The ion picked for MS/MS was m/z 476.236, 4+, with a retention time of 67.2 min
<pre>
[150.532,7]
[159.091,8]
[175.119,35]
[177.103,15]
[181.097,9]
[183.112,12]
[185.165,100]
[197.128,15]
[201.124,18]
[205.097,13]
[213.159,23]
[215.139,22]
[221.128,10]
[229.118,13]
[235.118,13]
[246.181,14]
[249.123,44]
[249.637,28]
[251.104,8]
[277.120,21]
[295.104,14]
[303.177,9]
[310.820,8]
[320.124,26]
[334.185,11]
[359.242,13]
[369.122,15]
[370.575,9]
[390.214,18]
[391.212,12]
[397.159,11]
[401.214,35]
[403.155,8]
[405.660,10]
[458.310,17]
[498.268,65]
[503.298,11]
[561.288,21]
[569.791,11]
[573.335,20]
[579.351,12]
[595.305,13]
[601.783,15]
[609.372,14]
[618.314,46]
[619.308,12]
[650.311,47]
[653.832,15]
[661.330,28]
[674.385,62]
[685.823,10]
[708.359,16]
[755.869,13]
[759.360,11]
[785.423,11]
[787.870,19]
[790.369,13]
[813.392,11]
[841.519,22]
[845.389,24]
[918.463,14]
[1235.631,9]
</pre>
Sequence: VLDGFAPHM[Oxidation]KEYPPER
Confidence in the match: confident
Lower-ranked matches: n/a
Monoisotopic mass: 1900.9142 Da
Matched intensity: 48%
Backbone bonds with an ion: 12 of 15
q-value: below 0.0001
Protein match: Myo-inositol-1-phosphate synthase GAPDH-like domain-containing protein (aq_1763, O67641)
Residues: 93-108
Protein's organism: Aquifex aeolicus
Interpreted peaks: 185.17 (a2), 498.27 (y4), 650.31 (y10²⁺), 618.31 (y10-CH4SO²⁺), 175.12 (y1), 401.21 (y3), 661.33 (y5), 249.64 (y4²⁺), 320.12 (int(DGF)), 845.39 (y14²⁺), 213.16 (b2), 787.87 (y13²⁺), 601.78 (y9²⁺), 653.83 (y11-CH4SO²⁺), 918.46 (y7), 790.37 (y6), 755.87 (y13-CH4SO²⁺), 759.36 (y12²⁺), 813.39 (y14-CH4SO²⁺), 685.82 (y11²⁺)
Probably mixed in: FETDVALR/2 at m/z 475.75, with 277.12 (b2), 359.24 (y3), 458.31 (y4), 573.34 (y5), 674.39 (y6)

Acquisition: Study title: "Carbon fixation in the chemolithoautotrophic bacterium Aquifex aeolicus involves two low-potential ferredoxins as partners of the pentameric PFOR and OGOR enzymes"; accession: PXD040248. The sample material stems from Aquifex aeolicus. Sample conditions: strain: VF5; material: cells; medium: SME mineral medium with H2/CO2 and thiosulfate; time: late exponential phase; extract: soluble fraction. Protease: trypsin. The instrument in this experiment was Q Exactive; ions were fragmented by HCD.